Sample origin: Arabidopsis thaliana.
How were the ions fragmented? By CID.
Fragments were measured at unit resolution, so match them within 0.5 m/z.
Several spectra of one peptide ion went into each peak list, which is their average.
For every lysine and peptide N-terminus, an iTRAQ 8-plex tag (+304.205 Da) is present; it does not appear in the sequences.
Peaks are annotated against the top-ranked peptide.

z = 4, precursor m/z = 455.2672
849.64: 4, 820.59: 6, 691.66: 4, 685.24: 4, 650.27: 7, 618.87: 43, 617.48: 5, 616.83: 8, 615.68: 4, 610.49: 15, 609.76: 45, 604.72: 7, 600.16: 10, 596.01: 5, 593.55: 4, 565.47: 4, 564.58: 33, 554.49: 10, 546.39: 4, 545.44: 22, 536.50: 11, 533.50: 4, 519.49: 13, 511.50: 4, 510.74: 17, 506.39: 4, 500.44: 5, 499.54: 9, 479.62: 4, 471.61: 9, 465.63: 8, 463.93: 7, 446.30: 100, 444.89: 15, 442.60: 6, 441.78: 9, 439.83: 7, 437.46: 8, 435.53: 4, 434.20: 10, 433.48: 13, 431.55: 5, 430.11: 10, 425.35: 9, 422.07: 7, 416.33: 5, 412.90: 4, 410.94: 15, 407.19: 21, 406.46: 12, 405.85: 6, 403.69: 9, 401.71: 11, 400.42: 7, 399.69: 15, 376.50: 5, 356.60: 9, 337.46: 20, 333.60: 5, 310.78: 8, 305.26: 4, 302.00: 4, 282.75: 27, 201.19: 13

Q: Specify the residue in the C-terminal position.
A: Lysine, K.

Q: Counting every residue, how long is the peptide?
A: Peptide length = 11 residues.

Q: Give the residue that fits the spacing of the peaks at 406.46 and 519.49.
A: The spacing of 113.03 matches leucine or isoleucine (L/I), whose residue mass is 113.08.

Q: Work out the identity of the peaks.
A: 564.58 [y2], 356.60 [y3²⁺], 600.16 [y8²⁺], 406.46 [b1], 519.49 [b2], 691.66 [b4], 820.59 [b5], 410.94 [b5²⁺], 446.30 [b6²⁺], 554.49 [b8²⁺], 433.48 [y1-H2O], 437.46 [b6-H2O²⁺], 545.44 [b8-H2O²⁺], 618.87 [b9-H2O²⁺], 565.47 [y2 isotope]

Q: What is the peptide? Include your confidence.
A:
1. TLTAEAESFLK	99%

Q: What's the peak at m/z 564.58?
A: m/z 564.58 is y2: the last 2 residues (LK), charge 1+.

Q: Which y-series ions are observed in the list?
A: y2, y3 and y8.

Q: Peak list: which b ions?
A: b1, b2, b4, b5, b6 and b8.

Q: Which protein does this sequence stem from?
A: ATP synthase subunit alpha, chloroplastic (atpA, P56757), residues 481 to 491.